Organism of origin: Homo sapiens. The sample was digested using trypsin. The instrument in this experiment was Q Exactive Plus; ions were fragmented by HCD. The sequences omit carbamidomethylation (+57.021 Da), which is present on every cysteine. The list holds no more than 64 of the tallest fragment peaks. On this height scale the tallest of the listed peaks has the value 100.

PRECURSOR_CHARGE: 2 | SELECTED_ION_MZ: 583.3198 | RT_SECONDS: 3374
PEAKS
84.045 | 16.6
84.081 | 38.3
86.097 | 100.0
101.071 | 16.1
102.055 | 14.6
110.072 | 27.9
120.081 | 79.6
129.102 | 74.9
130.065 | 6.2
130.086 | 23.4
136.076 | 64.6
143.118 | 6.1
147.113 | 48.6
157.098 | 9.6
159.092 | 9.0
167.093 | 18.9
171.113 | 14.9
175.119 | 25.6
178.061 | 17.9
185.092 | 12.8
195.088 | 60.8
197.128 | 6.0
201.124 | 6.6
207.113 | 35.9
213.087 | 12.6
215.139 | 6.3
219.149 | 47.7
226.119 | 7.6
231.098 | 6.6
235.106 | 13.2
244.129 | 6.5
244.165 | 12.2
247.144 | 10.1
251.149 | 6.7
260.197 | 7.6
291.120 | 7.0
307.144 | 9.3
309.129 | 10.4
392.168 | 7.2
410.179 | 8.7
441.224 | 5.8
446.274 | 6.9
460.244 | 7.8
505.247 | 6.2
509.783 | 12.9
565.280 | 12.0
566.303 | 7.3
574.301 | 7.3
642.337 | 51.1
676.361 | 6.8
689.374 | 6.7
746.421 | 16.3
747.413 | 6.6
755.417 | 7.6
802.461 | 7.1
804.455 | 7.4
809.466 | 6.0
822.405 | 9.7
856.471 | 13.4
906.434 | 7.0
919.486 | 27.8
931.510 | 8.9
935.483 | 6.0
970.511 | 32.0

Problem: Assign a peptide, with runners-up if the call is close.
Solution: FVDKTEWIK
Posterior probability: 0.99

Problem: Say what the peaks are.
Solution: 147.11 (y1) | 260.20 (y2) | 446.27 (y3) | 676.36 (y5) | 804.46 (y6) | 919.49 (y7) | 460.24 (y7++) | 509.78 (y8++) | 247.14 (b2) | 906.43 (b7) | 129.10 (y1-H2O) | 130.09 (y1-NH3) | 219.15 (a2) | 574.30 (p-H2O++) | 84.05 (E-H2O immonium) | 84.08 (K-NH3 immonium) | 86.10 (L/I immonium) | 102.06 (E immonium) | 120.08 (F immonium) | 159.09 (W immonium)

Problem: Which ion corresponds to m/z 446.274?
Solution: The identity of the m/z 446.274 peak is y3: the last 3 residues (WIK), charge 1+.

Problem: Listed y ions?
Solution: y1, y2, y3, y5, y6, y7 and y8.